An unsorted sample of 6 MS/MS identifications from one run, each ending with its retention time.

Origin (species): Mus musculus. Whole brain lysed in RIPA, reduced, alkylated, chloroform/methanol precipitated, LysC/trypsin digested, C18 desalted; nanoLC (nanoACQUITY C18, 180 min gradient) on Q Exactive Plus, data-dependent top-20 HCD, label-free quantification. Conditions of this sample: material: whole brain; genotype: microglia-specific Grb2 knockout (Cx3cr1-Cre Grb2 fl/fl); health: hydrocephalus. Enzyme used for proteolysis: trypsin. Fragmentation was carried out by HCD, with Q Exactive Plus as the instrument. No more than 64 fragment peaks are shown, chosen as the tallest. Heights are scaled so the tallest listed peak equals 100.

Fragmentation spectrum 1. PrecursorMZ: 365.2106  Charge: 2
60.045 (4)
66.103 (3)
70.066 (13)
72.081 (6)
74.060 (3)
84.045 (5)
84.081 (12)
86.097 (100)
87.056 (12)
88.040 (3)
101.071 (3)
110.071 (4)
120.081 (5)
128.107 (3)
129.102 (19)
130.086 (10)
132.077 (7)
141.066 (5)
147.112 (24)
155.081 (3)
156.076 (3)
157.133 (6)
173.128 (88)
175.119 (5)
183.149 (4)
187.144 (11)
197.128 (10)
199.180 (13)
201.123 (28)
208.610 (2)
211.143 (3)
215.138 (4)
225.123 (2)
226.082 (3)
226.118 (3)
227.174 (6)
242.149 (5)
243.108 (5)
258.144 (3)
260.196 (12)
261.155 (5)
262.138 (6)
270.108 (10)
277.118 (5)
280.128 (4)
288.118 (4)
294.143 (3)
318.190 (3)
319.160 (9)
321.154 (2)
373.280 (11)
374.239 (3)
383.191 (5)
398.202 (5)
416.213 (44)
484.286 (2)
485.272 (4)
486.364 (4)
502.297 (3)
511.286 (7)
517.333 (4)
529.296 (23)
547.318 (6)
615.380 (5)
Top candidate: SILPGDK
Assignment confidence: 98%
Alternatives: none close
Peak labels:
60.045 (4) <a1>
66.103 (3) <unknown>
70.066 (13) <P immonium>
72.081 (6) <unknown>
74.060 (3) <unknown>
84.045 (5) <unknown>
84.081 (12) <K-NH3 immonium>
86.097 (100) <L/I immonium>
87.056 (12) <unknown>
88.040 (3) <D immonium>
101.071 (3) <unknown>
110.071 (4) <unknown>
120.081 (5) <unknown>
128.107 (3) <unknown>
129.102 (19) <y1-H2O>
130.086 (10) <y1-NH3>
132.077 (7) <unknown>
141.066 (5) <unknown>
147.112 (24) <y1>
155.081 (3) <internal PG>
156.076 (3) <unknown>
157.133 (6) <unknown>
173.128 (88) <a2>
175.119 (5) <unknown>
183.149 (4) <internal LP-CO>
187.144 (11) <unknown>
197.128 (10) <unknown>
199.180 (13) <internal IL-CO>
201.123 (28) <b2>
208.610 (2) <y4++>
211.143 (3) <internal LP>
215.138 (4) <unknown>
225.123 (2) <unknown>
226.082 (3) <unknown>
226.118 (3) <unknown>
227.174 (6) <internal IL>
242.149 (5) <unknown>
243.108 (5) <unknown>
258.144 (3) <unknown>
260.196 (12) <unknown>
261.155 (5) <unknown>
262.138 (6) <y2>
270.108 (10) <internal PGD>
277.118 (5) <unknown>
280.128 (4) <unknown>
288.118 (4) <unknown>
294.143 (3) <unknown>
318.190 (3) <unknown>
319.160 (9) <y3>
321.154 (2) <unknown>
373.280 (11) <unknown>
374.239 (3) <unknown>
383.191 (5) <internal LPGD>
398.202 (5) <y4-H2O>
416.213 (44) <y4>
484.286 (2) <unknown>
485.272 (4) <unknown>
486.364 (4) <unknown>
502.297 (3) <unknown>
511.286 (7) <y5-H2O>
517.333 (4) <unknown>
529.296 (23) <y5>
547.318 (6) <unknown>
615.380 (5) <unknown>
RT: 37.4 min

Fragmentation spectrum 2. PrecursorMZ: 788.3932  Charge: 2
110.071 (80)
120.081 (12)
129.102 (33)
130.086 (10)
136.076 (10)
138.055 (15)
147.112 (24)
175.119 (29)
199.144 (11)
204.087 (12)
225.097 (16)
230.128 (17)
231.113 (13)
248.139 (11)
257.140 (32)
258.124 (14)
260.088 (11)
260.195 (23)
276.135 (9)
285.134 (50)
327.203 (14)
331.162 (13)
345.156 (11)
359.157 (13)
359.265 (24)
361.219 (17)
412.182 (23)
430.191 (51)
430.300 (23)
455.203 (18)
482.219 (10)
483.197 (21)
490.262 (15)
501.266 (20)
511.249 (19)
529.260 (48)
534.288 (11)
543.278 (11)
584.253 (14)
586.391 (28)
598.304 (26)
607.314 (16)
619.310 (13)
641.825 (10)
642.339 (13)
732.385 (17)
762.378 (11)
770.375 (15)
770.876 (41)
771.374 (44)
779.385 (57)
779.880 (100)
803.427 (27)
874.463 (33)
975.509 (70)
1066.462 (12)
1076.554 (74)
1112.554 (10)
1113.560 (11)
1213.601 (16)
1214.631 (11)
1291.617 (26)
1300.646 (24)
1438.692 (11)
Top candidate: QFSHTTAALEEVSR
Assignment confidence: 99%
Alternatives: none close
Peak labels:
110.071 (80) <H immonium>
120.081 (12) <F immonium>
129.102 (33) <unknown>
130.086 (10) <unknown>
136.076 (10) <unknown>
138.055 (15) <unknown>
147.112 (24) <unknown>
175.119 (29) <y1>
199.144 (11) <unknown>
204.087 (12) <unknown>
225.097 (16) <internal SH>
230.128 (17) <unknown>
231.113 (13) <unknown>
248.139 (11) <a2>
257.140 (32) <unknown>
258.124 (14) <b2-H2O>
260.088 (11) <unknown>
260.195 (23) <unknown>
276.135 (9) <b2>
285.134 (50) <unknown>
327.203 (14) <unknown>
331.162 (13) <unknown>
345.156 (11) <b3-H2O>
359.157 (13) <unknown>
359.265 (24) <unknown>
361.219 (17) <y3>
412.182 (23) <unknown>
430.191 (51) <unknown>
430.300 (23) <unknown>
455.203 (18) <unknown>
482.219 (10) <b4-H2O>
483.197 (21) <b4-NH3>
490.262 (15) <y4>
501.266 (20) <unknown>
511.249 (19) <unknown>
529.260 (48) <unknown>
534.288 (11) <unknown>
543.278 (11) <unknown>
584.253 (14) <b5-NH3>
586.391 (28) <unknown>
598.304 (26) <y11-H2O++>
607.314 (16) <y11++>
619.310 (13) <y5>
641.825 (10) <y12-H2O++>
642.339 (13) <unknown>
732.385 (17) <y6>
762.378 (11) <unknown>
770.375 (15) <unknown>
770.876 (41) <unknown>
771.374 (44) <unknown>
779.385 (57) <precursor-H2O++>
779.880 (100) <precursor-NH3++>
803.427 (27) <y7>
874.463 (33) <y8>
975.509 (70) <y9>
1066.462 (12) <unknown>
1076.554 (74) <y10>
1112.554 (10) <unknown>
1113.560 (11) <unknown>
1213.601 (16) <y11>
1214.631 (11) <unknown>
1291.617 (26) <unknown>
1300.646 (24) <y12>
1438.692 (11) <unknown>
RT: 56.6 min

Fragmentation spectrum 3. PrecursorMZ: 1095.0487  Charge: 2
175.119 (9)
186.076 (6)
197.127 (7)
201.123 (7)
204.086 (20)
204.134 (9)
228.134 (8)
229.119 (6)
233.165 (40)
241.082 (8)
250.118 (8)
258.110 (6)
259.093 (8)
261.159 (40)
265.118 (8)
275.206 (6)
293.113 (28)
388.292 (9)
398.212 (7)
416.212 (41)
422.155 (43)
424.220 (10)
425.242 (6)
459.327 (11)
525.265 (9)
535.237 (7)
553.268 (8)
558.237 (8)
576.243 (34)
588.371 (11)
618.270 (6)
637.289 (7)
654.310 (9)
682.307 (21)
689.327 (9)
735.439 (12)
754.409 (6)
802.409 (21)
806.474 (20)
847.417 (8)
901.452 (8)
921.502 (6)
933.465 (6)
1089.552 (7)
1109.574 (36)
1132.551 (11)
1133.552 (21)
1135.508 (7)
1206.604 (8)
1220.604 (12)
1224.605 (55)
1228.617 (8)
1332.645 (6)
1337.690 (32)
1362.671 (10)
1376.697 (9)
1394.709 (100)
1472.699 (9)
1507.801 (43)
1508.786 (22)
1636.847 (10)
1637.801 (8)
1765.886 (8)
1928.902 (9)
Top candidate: FLYEELGLDSTDAFEALKK
Assignment confidence: 90%
Alternatives: none close
Peak labels:
175.119 (9) <unknown>
186.076 (6) <unknown>
197.127 (7) <unknown>
201.123 (7) <internal LD-CO>
204.086 (20) <unknown>
204.134 (9) <unknown>
228.134 (8) <unknown>
229.119 (6) <internal LD>
233.165 (40) <a2>
241.082 (8) <internal EE-H2O>
250.118 (8) <unknown>
258.110 (6) <unknown>
259.093 (8) <internal EE>
261.159 (40) <b2>
265.118 (8) <internal YE-CO>
275.206 (6) <y2>
293.113 (28) <internal YE>
388.292 (9) <y3>
398.212 (7) <unknown>
416.212 (41) <unknown>
422.155 (43) <internal YEE>
424.220 (10) <b3>
425.242 (6) <unknown>
459.327 (11) <y4>
525.265 (9) <unknown>
535.237 (7) <internal LYEE>
553.268 (8) <b4>
558.237 (8) <unknown>
576.243 (34) <unknown>
588.371 (11) <y5>
618.270 (6) <unknown>
637.289 (7) <unknown>
654.310 (9) <a5>
682.307 (21) <b5>
689.327 (9) <unknown>
735.439 (12) <y6>
754.409 (6) <y14++>
802.409 (21) <unknown>
806.474 (20) <y7>
847.417 (8) <unknown>
901.452 (8) <unknown>
921.502 (6) <y8>
933.465 (6) <unknown>
1089.552 (7) <unknown>
1109.574 (36) <y10>
1132.551 (11) <unknown>
1133.552 (21) <unknown>
1135.508 (7) <unknown>
1206.604 (8) <y11-H2O>
1220.604 (12) <unknown>
1224.605 (55) <y11>
1228.617 (8) <unknown>
1332.645 (6) <unknown>
1337.690 (32) <y12>
1362.671 (10) <unknown>
1376.697 (9) <y13-H2O>
1394.709 (100) <y13>
1472.699 (9) <unknown>
1507.801 (43) <y14>
1508.786 (22) <unknown>
1636.847 (10) <y15>
1637.801 (8) <unknown>
1765.886 (8) <y16>
1928.902 (9) <unknown>
RT: 140.4 min

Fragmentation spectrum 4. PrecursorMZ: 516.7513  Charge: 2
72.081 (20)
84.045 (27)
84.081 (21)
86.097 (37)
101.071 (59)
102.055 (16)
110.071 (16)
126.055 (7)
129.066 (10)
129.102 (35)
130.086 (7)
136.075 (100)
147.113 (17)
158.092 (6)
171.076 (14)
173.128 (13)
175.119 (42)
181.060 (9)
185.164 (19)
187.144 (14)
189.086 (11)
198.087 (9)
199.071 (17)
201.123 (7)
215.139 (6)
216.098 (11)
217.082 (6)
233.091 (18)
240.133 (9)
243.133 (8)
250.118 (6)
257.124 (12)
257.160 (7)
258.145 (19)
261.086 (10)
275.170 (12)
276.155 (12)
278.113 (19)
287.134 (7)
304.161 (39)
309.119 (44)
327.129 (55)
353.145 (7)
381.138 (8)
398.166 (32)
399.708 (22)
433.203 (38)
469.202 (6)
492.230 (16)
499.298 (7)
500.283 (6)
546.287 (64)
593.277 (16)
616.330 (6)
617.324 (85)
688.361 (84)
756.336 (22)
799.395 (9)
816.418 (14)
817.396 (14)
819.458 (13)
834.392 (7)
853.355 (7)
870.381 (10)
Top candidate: ESQAALEER
Assignment confidence: 99%
Alternatives: none close
Peak labels:
72.081 (20) <unknown>
84.045 (27) <E-H2O immonium>
84.081 (21) <unknown>
86.097 (37) <L/I immonium>
101.071 (59) <Q immonium>
102.055 (16) <a1>
110.071 (16) <unknown>
126.055 (7) <unknown>
129.066 (10) <unknown>
129.102 (35) <unknown>
130.086 (7) <unknown>
136.075 (100) <unknown>
147.113 (17) <unknown>
158.092 (6) <y1-NH3>
171.076 (14) <unknown>
173.128 (13) <unknown>
175.119 (42) <y1>
181.060 (9) <unknown>
185.164 (19) <unknown>
187.144 (14) <unknown>
189.086 (11) <a2>
198.087 (9) <internal SQ-H2O>
199.071 (17) <b2-H2O>
201.123 (7) <unknown>
215.139 (6) <internal LE-CO>
216.098 (11) <internal SQ>
217.082 (6) <b2>
233.091 (18) <unknown>
240.133 (9) <unknown>
243.133 (8) <internal LE>
250.118 (6) <unknown>
257.124 (12) <unknown>
257.160 (7) <unknown>
258.145 (19) <unknown>
261.086 (10) <unknown>
275.170 (12) <unknown>
276.155 (12) <unknown>
278.113 (19) <unknown>
287.134 (7) <y2-NH3>
304.161 (39) <y2>
309.119 (44) <unknown>
327.129 (55) <b3-H2O>
353.145 (7) <unknown>
381.138 (8) <unknown>
398.166 (32) <b4-H2O>
399.708 (22) <y7-H2O++>
433.203 (38) <y3>
469.202 (6) <b5-H2O>
492.230 (16) <unknown>
499.298 (7) <unknown>
500.283 (6) <unknown>
546.287 (64) <y4>
593.277 (16) <unknown>
616.330 (6) <unknown>
617.324 (85) <y5>
688.361 (84) <y6>
756.336 (22) <unknown>
799.395 (9) <y7-NH3>
816.418 (14) <y7>
817.396 (14) <unknown>
819.458 (13) <unknown>
834.392 (7) <unknown>
853.355 (7) <unknown>
870.381 (10) <unknown>
Likely also present: YNYTSEEK, 2+, precursor 517.23. Ions: y1 147.113, y2 276.155, b2 278.113, y4 492.230, y5 593.277, y6 756.336, y7 870.381
RT: 22.1 min

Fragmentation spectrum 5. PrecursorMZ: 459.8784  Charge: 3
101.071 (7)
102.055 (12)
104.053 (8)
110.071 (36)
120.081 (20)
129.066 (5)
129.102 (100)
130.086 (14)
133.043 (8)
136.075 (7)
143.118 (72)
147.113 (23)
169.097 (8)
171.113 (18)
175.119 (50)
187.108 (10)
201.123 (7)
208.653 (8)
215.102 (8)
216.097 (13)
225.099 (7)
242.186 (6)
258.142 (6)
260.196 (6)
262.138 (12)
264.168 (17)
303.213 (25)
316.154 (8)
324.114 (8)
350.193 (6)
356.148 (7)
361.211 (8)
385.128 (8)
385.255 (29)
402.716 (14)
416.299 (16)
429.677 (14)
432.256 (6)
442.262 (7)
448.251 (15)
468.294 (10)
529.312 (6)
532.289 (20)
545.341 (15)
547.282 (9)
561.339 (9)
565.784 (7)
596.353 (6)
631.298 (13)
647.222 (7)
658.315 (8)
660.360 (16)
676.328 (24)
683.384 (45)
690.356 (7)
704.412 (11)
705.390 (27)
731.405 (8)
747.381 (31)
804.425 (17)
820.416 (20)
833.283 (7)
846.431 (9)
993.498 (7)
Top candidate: C[Carbamidomethyl]SHFDADEIKR
Assignment confidence: 99%
Alternatives: none close
Peak labels:
101.071 (7) <unknown>
102.055 (12) <E immonium>
104.053 (8) <unknown>
110.071 (36) <H immonium>
120.081 (20) <F immonium>
129.066 (5) <unknown>
129.102 (100) <unknown>
130.086 (14) <unknown>
133.043 (8) <a1>
136.075 (7) <unknown>
143.118 (72) <unknown>
147.113 (23) <unknown>
169.097 (8) <unknown>
171.113 (18) <unknown>
175.119 (50) <y1>
187.108 (10) <unknown>
201.123 (7) <unknown>
208.653 (8) <y3++>
215.102 (8) <unknown>
216.097 (13) <unknown>
225.099 (7) <unknown>
242.186 (6) <unknown>
258.142 (6) <unknown>
260.196 (6) <unknown>
262.138 (12) <unknown>
264.168 (17) <y4-H2O++>
303.213 (25) <y2>
316.154 (8) <unknown>
324.114 (8) <b5++>
350.193 (6) <unknown>
356.148 (7) <unknown>
361.211 (8) <unknown>
385.128 (8) <b3>
385.255 (29) <unknown>
402.716 (14) <unknown>
416.299 (16) <y3>
429.677 (14) <unknown>
432.256 (6) <unknown>
442.262 (7) <unknown>
448.251 (15) <unknown>
468.294 (10) <unknown>
529.312 (6) <unknown>
532.289 (20) <unknown>
545.341 (15) <y4>
547.282 (9) <unknown>
561.339 (9) <unknown>
565.784 (7) <y9++>
596.353 (6) <unknown>
631.298 (13) <unknown>
647.222 (7) <b5>
658.315 (8) <unknown>
660.360 (16) <y5>
676.328 (24) <unknown>
683.384 (45) <unknown>
690.356 (7) <unknown>
704.412 (11) <unknown>
705.390 (27) <unknown>
731.405 (8) <y6>
747.381 (31) <unknown>
804.425 (17) <unknown>
820.416 (20) <unknown>
833.283 (7) <b7>
846.431 (9) <y7>
993.498 (7) <y8>
RT: 30.5 min

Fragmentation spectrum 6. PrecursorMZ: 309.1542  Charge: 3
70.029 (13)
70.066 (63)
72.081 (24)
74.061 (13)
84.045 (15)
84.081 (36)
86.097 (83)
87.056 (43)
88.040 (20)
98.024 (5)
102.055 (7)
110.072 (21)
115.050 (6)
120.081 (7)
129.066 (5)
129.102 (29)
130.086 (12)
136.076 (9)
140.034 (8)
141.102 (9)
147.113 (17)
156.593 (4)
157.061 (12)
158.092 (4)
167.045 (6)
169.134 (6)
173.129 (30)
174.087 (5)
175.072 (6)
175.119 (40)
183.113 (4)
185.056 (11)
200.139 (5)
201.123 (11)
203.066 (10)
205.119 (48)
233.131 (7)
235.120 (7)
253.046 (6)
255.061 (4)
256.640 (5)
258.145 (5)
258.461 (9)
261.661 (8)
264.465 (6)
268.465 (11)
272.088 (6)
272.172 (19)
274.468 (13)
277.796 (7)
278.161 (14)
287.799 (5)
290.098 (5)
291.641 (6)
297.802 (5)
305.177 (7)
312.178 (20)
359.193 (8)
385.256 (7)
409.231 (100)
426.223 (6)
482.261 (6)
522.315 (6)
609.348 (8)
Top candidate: NSDSLPHR
Assignment confidence: 99%
Alternatives: none close
Peak labels:
70.029 (13) <unknown>
70.066 (63) <P immonium>
72.081 (24) <unknown>
74.061 (13) <unknown>
84.045 (15) <unknown>
84.081 (36) <unknown>
86.097 (83) <L/I immonium>
87.056 (43) <a1>
88.040 (20) <D immonium>
98.024 (5) <unknown>
102.055 (7) <unknown>
110.072 (21) <H immonium>
115.050 (6) <unknown>
120.081 (7) <unknown>
129.066 (5) <unknown>
129.102 (29) <unknown>
130.086 (12) <unknown>
136.076 (9) <unknown>
140.034 (8) <unknown>
141.102 (9) <unknown>
147.113 (17) <unknown>
156.593 (4) <y2++>
157.061 (12) <unknown>
158.092 (4) <y1-NH3>
167.045 (6) <unknown>
169.134 (6) <unknown>
173.129 (30) <internal SL-CO>
174.087 (5) <a2>
175.072 (6) <internal SD-CO>
175.119 (40) <y1>
183.113 (4) <internal SL-H2O>
185.056 (11) <b2-NH3>
200.139 (5) <unknown>
201.123 (11) <internal SL>
203.066 (10) <internal SD>
205.119 (48) <y3++>
233.131 (7) <unknown>
235.120 (7) <internal PH>
253.046 (6) <unknown>
255.061 (4) <unknown>
256.640 (5) <unknown>
258.145 (5) <unknown>
258.461 (9) <unknown>
261.661 (8) <y4++>
264.465 (6) <unknown>
268.465 (11) <unknown>
272.088 (6) <internal SDS-H2O>
272.172 (19) <unknown>
274.468 (13) <unknown>
277.796 (7) <unknown>
278.161 (14) <unknown>
287.799 (5) <unknown>
290.098 (5) <internal SDS>
291.641 (6) <unknown>
297.802 (5) <unknown>
305.177 (7) <y5++>
312.178 (20) <y2>
359.193 (8) <unknown>
385.256 (7) <unknown>
409.231 (100) <y3>
426.223 (6) <unknown>
482.261 (6) <unknown>
522.315 (6) <y4>
609.348 (8) <y5>
RT: 19.0 min